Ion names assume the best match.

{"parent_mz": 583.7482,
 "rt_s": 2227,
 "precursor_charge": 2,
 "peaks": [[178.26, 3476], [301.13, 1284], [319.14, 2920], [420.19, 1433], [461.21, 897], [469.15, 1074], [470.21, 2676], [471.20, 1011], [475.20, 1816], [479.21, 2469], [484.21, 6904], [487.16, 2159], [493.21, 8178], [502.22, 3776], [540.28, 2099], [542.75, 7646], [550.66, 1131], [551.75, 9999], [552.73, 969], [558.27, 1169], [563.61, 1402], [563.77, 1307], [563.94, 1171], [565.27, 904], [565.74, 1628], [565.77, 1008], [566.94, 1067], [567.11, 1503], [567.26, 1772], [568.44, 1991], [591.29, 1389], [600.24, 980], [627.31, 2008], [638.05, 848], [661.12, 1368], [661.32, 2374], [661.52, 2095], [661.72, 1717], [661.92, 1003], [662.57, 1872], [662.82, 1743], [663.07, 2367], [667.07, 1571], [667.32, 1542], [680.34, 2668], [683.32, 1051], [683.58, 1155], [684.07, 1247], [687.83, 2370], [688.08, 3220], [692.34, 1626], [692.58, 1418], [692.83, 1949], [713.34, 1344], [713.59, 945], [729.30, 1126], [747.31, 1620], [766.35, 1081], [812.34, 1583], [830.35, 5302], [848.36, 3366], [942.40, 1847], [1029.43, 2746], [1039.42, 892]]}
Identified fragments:
319.14: y2 +HY
420.19: y3 +T
680.34: y5 +IF
942.40: y7 +M(+15.99)D
1029.43: y8 +S
487.16: b4
600.24: b5 +I
747.31: b6 +F
848.36: b7 +T
493.21: b8²⁺ +H
301.13: y2-H2O
469.15: b4-H2O
729.30: b6-H2O
830.35: b7-H2O
484.21: b8-H2O²⁺
551.75: precursor-CH4SO²⁺
Sequence: HSM(+15.99)DIFTHY (prob. 0.99)
Chemical formula: C52H71N13O16S
Error: -3.8 ppm
Matched intensity: 39%
Protein's organism: Homo sapiens
Stretches of unproven order: M3-D4

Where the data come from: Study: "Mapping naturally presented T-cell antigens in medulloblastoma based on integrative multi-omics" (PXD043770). Taxon: Homo sapiens. Conditions of this sample: material: brain tumor tissue; clinical group: medulloblastoma; extract: HLA class I immunoprecipitation (W6/32). The peptides were analyzed without enzymatic digestion. Spectra were acquired by CID fragmentation; the instrument was Orbitrap Fusion Lumos.